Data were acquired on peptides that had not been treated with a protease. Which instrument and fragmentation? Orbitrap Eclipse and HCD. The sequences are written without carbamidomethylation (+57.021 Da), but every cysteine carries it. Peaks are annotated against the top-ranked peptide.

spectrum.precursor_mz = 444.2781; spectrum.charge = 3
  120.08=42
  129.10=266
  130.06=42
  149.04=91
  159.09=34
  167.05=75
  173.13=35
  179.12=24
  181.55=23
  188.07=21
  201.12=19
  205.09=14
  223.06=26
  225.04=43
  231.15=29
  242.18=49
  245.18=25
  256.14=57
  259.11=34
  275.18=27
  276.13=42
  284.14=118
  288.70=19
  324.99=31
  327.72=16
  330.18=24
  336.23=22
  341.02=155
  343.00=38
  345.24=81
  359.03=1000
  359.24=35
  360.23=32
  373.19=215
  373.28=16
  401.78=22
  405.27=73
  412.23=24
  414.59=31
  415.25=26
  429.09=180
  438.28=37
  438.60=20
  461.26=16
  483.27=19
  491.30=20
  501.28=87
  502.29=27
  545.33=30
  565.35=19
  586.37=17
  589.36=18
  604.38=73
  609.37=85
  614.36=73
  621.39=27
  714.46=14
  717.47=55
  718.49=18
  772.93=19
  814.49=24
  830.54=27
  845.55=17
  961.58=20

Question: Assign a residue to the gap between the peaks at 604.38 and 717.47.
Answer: The gap amounts to 113.09; the matching residue is leucine or isoleucine (L/I) at residue mass 113.08.

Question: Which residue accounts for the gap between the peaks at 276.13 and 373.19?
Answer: For a gap of 97.06, the match is proline (P), with residue mass 97.05.

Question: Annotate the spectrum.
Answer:
y3 373.19
y4 501.28
y10++ 609.37
b5 604.38
y5 614.36
b6 717.47
b2 242.18
y2 276.13
imm F 120.08
p-H2O+++ 438.28
b6++ 359.24
imm W 159.09
y9++ 545.33
b10++ 621.39
b7 830.54
y7 814.49
internal KPW 412.23
internal KKFS 491.30
p-NH3+++ 438.60
y4-H2O 483.27
b5-H2O 586.37

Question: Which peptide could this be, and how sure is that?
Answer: LKKFSLLKPWA
Match probability: 99%

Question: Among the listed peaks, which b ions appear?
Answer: b2, b5, b6, b7 and b10.

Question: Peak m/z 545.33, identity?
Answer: m/z 545.33 corresponds to y9++, i.e. the last 9 residues (KFSLLKPWA), charge 2+.